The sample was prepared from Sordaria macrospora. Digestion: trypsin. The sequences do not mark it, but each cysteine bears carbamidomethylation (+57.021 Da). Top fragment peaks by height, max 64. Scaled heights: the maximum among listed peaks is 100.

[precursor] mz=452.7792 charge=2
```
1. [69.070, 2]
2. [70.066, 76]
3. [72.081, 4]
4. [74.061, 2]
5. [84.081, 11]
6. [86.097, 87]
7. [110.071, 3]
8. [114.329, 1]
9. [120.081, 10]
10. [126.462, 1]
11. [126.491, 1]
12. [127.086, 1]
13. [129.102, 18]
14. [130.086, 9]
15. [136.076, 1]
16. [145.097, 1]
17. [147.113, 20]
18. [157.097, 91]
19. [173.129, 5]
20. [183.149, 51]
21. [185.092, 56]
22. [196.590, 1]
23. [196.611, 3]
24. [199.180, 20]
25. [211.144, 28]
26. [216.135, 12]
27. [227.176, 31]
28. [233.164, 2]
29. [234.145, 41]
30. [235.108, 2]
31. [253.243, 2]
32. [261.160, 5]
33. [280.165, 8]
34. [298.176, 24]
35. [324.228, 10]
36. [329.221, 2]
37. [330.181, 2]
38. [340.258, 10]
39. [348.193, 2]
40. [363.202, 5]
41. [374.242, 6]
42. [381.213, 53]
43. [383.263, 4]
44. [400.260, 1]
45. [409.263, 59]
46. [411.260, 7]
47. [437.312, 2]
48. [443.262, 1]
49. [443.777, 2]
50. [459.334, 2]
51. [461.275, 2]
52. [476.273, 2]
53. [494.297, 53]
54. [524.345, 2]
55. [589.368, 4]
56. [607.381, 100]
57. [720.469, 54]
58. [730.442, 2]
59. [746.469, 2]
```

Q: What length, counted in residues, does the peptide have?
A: 8 residues long.

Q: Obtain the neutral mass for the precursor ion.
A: 903.544 Da, i.e. (m/z − 1.00728) × 2.

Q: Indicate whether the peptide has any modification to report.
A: The answer is no.

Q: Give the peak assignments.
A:
147.113 y1
234.145 y2
381.213 y3
494.297 y4
607.381 y5
720.469 y6
409.263 y7²⁺
185.092 b2
298.176 b3
411.260 b4
524.345 b5
129.102 y1-H2O
130.086 y1-NH3
216.135 y2-H2O
363.202 y3-H2O
589.368 y5-H2O
400.260 y7-H2O²⁺
280.165 b3-H2O
157.097 a2
383.263 a4
443.777 prec-H2O²⁺
183.149 internal-PI-CO
199.180 internal-II-CO
211.144 internal-PI
227.176 internal-II
233.164 internal-IF-CO
235.108 internal-FS
261.160 internal-IF
324.228 internal-PII
330.181 internal-IFS-H2O
340.258 internal-III
348.193 internal-IFS
374.242 internal-IIF
437.312 internal-PIII
461.275 internal-IIFS
70.066 Imm-P
84.081 Imm-K-NH3
86.097 Imm-L/I
120.081 Imm-F

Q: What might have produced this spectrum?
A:
#1 SPIIIFSK | 0.99